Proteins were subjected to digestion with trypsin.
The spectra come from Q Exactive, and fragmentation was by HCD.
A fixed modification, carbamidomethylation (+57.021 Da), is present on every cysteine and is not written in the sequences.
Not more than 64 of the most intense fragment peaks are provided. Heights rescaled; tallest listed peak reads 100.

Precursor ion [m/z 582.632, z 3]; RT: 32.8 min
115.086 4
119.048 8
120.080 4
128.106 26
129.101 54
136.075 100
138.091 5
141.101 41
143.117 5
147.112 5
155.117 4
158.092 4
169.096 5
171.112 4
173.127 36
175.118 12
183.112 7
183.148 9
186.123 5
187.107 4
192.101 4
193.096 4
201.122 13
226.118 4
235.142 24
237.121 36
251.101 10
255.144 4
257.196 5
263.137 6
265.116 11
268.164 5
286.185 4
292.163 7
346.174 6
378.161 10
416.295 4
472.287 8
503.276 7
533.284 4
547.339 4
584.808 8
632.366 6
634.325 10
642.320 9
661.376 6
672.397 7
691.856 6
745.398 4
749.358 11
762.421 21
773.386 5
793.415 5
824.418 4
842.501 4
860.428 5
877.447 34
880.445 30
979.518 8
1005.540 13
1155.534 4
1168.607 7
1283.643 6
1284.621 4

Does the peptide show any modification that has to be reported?
The answer is no.

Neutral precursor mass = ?
1744.874 Da, found by subtracting 1.00728 from the m/z and multiplying the difference by 3.

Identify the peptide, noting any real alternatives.
VTYVDYKDTNMLRK (99%)

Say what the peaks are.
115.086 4 none
119.048 8 none
120.080 4 none
128.106 26 none
129.101 54 y1-H2O
136.075 100 Imm-Y
138.091 5 none
141.101 41 none
143.117 5 none
147.112 5 y1
155.117 4 none
158.092 4 none
169.096 5 none
171.112 4 none
173.127 36 a2
175.118 12 none
183.112 7 b2-H2O
183.148 9 none
186.123 5 none
187.107 4 none
192.101 4 none
193.096 4 none
201.122 13 b2
226.118 4 none
235.142 24 int. YV-CO
237.121 36 int. TY-CO
251.101 10 none
255.144 4 none
257.196 5 none
263.137 6 int. YV
265.116 11 int. TY
268.164 5 none
286.185 4 y2-NH3
292.163 7 int. YK
346.174 6 b3-H2O
378.161 10 int. YVD
416.295 4 y3
472.287 8 none
503.276 7 y8²⁺
533.284 4 none
547.339 4 y4
584.808 8 y9²⁺
632.366 6 none
634.325 10 none
642.320 9 y10²⁺
661.376 6 y5
672.397 7 none
691.856 6 y11²⁺
745.398 4 y6-NH3
749.358 11 none
762.421 21 y6
773.386 5 y12²⁺
793.415 5 none
824.418 4 none
842.501 4 none
860.428 5 y7-NH3
877.447 34 y7
880.445 30 none
979.518 8 none
1005.540 13 y8
1155.534 4 none
1168.607 7 y9
1283.643 6 y10
1284.621 4 none

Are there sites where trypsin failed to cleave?
Uncut after K7 and R13; total 2.

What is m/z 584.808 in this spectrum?
m/z 584.808 = y9²⁺; the last 9 residues (YKDTNMLRK), charge 2+.